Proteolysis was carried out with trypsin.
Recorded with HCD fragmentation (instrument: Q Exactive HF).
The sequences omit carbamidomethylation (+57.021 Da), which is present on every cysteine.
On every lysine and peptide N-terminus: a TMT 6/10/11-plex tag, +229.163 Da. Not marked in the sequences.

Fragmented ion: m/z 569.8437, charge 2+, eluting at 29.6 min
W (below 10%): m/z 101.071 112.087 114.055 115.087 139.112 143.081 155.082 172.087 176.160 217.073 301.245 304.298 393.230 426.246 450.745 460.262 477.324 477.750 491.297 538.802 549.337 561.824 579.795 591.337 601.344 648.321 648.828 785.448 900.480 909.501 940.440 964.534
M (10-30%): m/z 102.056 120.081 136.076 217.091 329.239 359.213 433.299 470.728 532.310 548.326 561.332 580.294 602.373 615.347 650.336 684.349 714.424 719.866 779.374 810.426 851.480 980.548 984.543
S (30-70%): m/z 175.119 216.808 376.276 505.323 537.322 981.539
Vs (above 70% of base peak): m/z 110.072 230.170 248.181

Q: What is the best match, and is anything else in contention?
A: EEILHLR, very likely

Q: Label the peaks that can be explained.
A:
- 102.056: E immonium
- 110.072: H immonium
- 112.087: R-17 immonium
- 175.119: y1
- 230.170: tag ion
- 359.213: b1
- 426.246: b5^2+
- 460.262: a2
- 561.332: prec-17^2+
- 601.344: b3
- 714.424: b4
- 851.480: b5

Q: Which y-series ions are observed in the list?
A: y1.

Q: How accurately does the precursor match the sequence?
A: The deviation from the calculated m/z of 569.8427 is +1.7 ppm.

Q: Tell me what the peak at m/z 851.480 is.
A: m/z 851.480 is identified as b5, representing the first 5 residues (EEILH), charge 1+.